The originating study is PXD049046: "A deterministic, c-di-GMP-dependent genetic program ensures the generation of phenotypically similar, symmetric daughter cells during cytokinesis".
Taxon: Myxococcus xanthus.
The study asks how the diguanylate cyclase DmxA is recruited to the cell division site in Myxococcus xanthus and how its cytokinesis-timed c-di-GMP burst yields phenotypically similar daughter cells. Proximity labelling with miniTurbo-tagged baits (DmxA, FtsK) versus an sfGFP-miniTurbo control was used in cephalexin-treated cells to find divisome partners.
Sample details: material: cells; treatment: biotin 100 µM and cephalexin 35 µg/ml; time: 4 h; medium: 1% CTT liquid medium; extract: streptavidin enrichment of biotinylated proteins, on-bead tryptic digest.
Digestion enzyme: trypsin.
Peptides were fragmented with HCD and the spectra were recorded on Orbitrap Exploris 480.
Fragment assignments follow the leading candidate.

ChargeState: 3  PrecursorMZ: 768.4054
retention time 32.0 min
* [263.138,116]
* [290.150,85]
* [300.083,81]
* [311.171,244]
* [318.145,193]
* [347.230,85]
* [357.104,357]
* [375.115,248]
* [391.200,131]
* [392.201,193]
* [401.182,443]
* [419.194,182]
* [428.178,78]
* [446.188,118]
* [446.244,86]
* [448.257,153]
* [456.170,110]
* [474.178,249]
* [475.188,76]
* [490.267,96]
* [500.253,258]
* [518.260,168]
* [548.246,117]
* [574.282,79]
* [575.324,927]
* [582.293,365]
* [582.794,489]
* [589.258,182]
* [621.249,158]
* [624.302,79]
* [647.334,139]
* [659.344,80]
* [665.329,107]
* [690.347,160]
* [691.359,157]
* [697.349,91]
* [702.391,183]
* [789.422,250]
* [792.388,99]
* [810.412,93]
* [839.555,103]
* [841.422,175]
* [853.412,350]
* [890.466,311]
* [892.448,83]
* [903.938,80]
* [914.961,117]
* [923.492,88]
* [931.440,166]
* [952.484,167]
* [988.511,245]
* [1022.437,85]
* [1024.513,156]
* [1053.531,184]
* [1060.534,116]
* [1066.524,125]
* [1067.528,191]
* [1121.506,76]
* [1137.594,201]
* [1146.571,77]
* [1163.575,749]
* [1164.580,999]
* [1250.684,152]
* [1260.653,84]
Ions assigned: 702.391 y7; 789.422 y8; 890.466 y9; 1053.531 y10; 988.511 y18^2; 659.344 y18^3; 1024.513 b9; 1137.594 b10; 1250.684 b11; 952.484 b18^2; 518.260 y10-H2O^2; 914.961 b17-H2O^2
Candidate sequences: {"DVLPDHLAYILYTSGSTGRPK": "90%"}
Calculated mass: 2302.1957 Da
Intensity explained: 18%
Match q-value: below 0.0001
Protein match: Non-ribosomal peptide synthetase (MXAN_4296, Q1D4F2)
Precursor neutral mass: 2302.194 Da
Residues the ladder does not order: D1-L3, P4-Y9, G15-G18, R19-K21
Looks chimeric with: DDSGVFPGYTVPNVYDPMISK [z=3] - 347.230 y3; 375.115 b4; 575.324 y5; 621.249 b6; 690.347 y6; 853.412 y7; 1066.524 y9; 1163.575 y10